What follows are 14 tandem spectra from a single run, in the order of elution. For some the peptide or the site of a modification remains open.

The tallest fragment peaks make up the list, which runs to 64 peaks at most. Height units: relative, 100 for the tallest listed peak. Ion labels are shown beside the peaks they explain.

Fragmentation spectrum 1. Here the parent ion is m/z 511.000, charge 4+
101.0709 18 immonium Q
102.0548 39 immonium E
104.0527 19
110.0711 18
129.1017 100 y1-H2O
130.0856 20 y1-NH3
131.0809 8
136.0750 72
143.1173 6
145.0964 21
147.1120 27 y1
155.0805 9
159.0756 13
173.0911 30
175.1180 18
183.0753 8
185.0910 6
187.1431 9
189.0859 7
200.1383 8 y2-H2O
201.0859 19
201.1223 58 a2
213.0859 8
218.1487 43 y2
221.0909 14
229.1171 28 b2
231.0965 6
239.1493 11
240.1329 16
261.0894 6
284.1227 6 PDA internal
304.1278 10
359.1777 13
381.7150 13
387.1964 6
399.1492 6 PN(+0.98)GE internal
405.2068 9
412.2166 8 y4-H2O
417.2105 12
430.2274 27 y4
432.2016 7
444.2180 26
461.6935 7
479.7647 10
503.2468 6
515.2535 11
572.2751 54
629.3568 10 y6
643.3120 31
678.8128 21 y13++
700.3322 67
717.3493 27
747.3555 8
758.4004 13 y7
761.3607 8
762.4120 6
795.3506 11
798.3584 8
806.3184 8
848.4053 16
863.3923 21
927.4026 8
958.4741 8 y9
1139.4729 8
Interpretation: VEAEQKPN(+0.98)GEAEEAKPDAK, 85%; alternatively none of these, 15%
Precursor neutral mass: 2039.971 Da | Order not shown by the fragments: V1-E2, A3-K6, P7-E10, A11-E12, A14-K15, P16-D17

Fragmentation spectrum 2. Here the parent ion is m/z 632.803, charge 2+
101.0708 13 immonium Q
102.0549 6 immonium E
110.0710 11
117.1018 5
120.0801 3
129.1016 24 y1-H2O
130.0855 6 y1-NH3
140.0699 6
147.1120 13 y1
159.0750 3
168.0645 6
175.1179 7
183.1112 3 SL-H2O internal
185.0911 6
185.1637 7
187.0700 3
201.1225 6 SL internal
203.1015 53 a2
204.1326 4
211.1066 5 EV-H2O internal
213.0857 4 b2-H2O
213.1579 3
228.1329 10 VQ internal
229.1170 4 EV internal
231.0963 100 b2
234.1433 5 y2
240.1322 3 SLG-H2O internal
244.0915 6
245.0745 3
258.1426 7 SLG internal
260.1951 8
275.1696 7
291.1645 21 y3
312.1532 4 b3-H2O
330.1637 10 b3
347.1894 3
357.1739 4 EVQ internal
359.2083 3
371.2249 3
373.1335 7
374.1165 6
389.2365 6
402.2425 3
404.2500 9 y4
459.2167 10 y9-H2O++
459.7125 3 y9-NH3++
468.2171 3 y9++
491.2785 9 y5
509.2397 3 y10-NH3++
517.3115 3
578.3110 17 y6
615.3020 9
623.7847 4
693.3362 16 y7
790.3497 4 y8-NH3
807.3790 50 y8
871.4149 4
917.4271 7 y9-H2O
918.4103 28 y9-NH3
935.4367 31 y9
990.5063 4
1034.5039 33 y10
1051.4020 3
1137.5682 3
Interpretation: TEVQNDSSLGSK, 99%
Precursor neutral mass: 1263.591 Da | Order not shown by the fragments: T1-E2

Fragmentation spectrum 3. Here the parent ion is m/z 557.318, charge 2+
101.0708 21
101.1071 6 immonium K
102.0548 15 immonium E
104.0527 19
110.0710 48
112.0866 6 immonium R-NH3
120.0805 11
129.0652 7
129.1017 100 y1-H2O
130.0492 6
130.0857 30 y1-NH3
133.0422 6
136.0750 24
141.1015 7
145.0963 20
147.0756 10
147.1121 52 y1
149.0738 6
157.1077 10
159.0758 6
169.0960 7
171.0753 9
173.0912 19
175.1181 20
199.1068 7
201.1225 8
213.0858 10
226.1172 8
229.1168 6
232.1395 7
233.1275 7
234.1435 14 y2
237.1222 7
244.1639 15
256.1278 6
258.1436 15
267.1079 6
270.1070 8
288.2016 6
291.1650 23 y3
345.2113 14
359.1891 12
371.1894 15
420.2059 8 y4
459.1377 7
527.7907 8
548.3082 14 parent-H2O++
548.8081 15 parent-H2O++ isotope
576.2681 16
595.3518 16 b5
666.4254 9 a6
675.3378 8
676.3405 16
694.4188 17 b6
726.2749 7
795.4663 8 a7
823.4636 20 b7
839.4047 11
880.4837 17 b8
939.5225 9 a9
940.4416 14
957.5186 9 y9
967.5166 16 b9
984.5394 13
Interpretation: RPLEVVEGSK, 99%
Precursor neutral mass: 1112.621 Da | Order not shown by the fragments: P2-V5

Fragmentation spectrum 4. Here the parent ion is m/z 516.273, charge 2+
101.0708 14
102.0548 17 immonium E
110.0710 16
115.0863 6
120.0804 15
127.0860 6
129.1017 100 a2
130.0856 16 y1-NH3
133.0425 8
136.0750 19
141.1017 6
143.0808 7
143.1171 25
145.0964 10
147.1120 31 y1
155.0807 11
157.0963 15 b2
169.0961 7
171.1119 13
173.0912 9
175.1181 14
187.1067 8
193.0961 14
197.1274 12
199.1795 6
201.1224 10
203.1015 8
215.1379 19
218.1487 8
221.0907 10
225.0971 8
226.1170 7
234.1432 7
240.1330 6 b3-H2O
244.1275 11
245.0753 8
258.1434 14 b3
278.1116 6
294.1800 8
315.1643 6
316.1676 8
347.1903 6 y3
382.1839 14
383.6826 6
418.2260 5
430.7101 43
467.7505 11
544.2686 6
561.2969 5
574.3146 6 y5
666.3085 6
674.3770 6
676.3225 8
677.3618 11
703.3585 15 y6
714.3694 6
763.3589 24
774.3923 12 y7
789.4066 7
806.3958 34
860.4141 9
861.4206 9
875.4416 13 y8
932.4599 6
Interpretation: GVTAENLAEK, 98%
Precursor neutral mass: 1030.531 Da | Order not shown by the fragments: G1-V2, N6-L7, A8-E9

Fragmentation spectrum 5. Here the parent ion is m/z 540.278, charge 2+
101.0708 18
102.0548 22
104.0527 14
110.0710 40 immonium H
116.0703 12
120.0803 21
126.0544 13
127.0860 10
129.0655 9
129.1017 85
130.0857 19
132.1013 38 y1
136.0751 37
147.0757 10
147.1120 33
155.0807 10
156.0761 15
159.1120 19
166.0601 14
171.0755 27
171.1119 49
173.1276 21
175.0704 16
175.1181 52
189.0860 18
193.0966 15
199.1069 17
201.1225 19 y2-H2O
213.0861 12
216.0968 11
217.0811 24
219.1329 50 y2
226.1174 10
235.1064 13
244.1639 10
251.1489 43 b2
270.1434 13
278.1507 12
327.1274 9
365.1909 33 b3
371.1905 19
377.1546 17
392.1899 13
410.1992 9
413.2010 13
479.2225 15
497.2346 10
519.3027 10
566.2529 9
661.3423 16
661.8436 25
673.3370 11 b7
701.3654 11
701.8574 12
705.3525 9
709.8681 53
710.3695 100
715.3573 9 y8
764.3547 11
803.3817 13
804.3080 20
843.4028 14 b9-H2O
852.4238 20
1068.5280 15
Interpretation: IHNPPGGTSSL, 99%
Precursor neutral mass: 1078.541 Da | Order not shown by the fragments: I1-H2, P4-G7, T8-S9

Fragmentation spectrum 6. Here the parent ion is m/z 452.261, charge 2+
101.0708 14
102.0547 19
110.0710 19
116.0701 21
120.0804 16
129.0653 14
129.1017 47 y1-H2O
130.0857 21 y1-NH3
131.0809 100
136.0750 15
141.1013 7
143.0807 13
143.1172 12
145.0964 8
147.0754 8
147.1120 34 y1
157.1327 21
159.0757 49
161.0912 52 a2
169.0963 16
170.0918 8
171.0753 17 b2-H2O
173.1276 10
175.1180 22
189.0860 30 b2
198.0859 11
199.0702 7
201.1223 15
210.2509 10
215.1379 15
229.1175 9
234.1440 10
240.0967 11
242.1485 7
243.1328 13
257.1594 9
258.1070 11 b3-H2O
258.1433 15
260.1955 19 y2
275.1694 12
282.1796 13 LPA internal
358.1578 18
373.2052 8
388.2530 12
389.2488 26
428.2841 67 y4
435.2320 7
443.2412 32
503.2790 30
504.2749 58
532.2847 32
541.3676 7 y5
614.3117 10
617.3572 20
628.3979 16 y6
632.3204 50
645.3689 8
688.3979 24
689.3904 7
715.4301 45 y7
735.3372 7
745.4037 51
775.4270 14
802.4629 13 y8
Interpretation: TSSSLPAIK, 99%
Precursor neutral mass: 902.507 Da | Order not shown by the fragments: P6-A7

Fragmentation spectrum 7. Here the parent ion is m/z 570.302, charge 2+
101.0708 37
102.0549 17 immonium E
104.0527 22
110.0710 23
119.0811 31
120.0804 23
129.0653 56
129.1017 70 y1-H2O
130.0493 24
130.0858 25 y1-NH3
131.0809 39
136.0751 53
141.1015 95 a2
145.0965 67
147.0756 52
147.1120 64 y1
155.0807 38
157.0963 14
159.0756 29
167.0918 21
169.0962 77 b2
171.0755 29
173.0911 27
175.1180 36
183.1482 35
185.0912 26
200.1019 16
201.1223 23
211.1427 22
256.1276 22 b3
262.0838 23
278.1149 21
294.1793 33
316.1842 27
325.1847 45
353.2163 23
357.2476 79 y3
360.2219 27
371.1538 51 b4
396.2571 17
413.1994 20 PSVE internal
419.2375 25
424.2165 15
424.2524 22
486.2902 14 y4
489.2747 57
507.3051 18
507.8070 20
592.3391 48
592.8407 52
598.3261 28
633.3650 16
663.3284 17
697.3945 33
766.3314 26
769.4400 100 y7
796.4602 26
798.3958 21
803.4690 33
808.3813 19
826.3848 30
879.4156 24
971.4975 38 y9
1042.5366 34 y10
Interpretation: PASDPSVEPLK, 99%
Precursor neutral mass: 1138.589 Da | Order not shown by the fragments: P5-V7, P9-L10

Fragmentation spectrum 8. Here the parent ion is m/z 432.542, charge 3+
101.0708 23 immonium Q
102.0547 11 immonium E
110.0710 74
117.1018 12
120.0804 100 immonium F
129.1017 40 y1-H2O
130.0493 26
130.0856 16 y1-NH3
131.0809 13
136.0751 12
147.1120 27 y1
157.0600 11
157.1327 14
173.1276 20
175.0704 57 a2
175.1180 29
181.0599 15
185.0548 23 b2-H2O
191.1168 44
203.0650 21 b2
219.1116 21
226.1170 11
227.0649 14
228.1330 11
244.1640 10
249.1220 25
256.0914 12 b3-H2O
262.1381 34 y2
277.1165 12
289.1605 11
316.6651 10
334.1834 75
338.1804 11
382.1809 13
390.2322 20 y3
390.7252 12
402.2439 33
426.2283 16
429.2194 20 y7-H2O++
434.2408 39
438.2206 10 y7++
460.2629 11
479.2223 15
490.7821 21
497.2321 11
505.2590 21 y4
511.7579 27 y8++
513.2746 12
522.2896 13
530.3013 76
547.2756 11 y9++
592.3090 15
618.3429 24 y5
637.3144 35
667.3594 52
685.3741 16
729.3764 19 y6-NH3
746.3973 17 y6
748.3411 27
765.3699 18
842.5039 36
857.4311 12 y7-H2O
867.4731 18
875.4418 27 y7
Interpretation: DSAFEQLDKDK, 99%
Precursor neutral mass: 1294.604 Da | Order not shown by the fragments: D1-S2

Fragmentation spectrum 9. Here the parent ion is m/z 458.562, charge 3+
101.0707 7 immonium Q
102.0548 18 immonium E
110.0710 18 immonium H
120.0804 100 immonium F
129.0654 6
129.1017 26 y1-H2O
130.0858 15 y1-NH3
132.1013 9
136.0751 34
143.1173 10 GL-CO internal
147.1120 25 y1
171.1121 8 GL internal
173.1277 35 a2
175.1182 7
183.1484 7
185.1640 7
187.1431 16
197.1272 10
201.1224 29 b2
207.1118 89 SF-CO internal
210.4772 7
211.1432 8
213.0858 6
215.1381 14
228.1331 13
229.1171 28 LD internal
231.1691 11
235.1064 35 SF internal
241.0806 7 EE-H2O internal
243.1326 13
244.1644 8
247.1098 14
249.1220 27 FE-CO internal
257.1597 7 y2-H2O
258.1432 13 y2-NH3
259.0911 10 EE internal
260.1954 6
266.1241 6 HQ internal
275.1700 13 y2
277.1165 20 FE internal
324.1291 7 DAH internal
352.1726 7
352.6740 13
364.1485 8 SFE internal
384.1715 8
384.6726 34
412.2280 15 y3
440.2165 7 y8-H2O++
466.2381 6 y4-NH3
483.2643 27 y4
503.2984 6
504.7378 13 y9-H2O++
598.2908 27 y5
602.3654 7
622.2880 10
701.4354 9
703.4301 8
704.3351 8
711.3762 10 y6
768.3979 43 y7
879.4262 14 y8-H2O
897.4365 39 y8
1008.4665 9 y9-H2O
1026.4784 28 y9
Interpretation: ISFEEGLDAHQK, 99%
Precursor neutral mass: 1372.664 Da | Order not shown by the fragments: I1-S2

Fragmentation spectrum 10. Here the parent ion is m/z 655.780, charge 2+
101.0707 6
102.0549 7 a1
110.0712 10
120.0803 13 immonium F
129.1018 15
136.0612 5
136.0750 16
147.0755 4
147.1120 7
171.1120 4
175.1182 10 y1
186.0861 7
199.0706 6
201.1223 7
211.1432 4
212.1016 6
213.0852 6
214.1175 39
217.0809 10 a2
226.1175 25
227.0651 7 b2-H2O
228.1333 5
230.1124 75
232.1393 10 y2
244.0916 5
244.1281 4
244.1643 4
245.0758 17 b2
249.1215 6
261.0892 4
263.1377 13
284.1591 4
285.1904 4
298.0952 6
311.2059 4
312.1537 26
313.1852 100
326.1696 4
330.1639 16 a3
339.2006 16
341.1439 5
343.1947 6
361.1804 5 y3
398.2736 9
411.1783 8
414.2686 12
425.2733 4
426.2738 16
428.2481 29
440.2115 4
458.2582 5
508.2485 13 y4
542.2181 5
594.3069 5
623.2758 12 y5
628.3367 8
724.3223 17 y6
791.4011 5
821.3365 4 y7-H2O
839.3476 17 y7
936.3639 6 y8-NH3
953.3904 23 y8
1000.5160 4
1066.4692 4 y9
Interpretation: EDLNDTDFEGR, 99%
Precursor neutral mass: 1309.545 Da | Order not shown by the fragments: E1-D2

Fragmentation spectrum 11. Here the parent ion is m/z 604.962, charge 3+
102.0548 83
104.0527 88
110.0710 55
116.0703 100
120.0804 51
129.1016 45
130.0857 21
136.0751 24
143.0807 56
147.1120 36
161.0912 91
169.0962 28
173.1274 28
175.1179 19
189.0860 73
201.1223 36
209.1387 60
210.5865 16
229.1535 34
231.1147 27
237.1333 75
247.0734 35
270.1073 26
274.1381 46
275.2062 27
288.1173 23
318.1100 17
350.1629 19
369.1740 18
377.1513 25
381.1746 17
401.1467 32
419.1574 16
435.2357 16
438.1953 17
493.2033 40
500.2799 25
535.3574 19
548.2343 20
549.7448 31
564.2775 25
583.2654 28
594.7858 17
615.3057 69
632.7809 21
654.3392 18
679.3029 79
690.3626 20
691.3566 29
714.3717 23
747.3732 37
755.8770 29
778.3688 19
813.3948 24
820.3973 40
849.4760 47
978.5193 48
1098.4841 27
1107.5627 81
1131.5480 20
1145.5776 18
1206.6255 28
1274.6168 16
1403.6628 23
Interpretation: no confident match
Precursor neutral mass: 1811.864 Da

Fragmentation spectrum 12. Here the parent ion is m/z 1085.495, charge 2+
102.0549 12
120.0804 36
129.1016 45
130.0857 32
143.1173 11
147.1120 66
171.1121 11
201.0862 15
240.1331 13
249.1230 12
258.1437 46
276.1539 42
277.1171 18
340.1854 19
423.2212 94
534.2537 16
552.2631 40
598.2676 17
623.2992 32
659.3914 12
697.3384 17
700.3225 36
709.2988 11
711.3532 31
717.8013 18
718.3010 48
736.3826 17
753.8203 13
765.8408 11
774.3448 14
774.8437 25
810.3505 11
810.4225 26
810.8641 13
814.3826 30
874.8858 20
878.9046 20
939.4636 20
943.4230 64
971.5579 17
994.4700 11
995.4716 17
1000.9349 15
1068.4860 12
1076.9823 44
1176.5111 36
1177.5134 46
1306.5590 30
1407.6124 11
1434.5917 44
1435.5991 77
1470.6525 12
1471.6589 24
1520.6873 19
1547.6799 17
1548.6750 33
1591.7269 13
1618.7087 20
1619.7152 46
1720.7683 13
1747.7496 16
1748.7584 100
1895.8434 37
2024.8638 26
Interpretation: no reliable match
Precursor neutral mass: 2168.975 Da

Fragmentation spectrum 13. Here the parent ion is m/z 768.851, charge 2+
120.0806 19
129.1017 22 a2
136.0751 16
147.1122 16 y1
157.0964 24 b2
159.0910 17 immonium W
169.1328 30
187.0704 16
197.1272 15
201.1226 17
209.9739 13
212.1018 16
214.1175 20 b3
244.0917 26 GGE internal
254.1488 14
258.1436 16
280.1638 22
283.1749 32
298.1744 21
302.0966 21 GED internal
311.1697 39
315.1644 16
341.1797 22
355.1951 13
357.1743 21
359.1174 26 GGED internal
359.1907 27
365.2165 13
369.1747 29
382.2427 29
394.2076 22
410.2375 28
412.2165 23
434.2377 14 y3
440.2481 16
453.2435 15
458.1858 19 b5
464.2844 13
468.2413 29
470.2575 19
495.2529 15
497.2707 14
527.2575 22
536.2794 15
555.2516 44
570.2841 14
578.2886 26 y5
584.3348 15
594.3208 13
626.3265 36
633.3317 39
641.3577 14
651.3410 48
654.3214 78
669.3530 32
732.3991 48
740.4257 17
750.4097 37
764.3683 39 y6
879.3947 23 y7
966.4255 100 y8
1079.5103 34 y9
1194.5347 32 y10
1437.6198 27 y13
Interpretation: VGGEDISDWGSWTK, 99%
Precursor neutral mass: 1535.687 Da | Order not shown by the fragments: G10-S11, W12-T13

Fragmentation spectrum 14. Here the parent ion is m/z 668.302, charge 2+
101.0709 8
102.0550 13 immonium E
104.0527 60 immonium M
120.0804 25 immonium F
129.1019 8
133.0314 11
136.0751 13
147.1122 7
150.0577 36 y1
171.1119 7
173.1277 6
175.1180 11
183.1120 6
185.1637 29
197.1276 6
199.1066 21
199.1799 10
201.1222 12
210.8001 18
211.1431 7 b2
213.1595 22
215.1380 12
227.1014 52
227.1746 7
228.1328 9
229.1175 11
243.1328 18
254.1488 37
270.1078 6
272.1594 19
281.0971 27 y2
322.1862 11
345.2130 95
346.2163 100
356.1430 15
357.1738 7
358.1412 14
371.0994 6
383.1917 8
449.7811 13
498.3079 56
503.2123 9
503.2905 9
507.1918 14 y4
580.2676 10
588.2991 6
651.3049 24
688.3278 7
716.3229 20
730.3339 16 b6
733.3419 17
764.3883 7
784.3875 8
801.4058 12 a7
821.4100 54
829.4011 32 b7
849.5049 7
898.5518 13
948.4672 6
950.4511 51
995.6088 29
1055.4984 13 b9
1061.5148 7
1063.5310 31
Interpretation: LPEEFNVPEMM, 80%; alternatively none of these, 20%
Precursor neutral mass: 1334.589 Da

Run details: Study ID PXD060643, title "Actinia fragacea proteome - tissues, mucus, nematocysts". The sample was prepared from Actinia fragacea. Recorded for this sample: extract: SDT buffer protein extract, trypsin digest. Protein digestion was performed with trypsin. The instrument used was Q Exactive HF.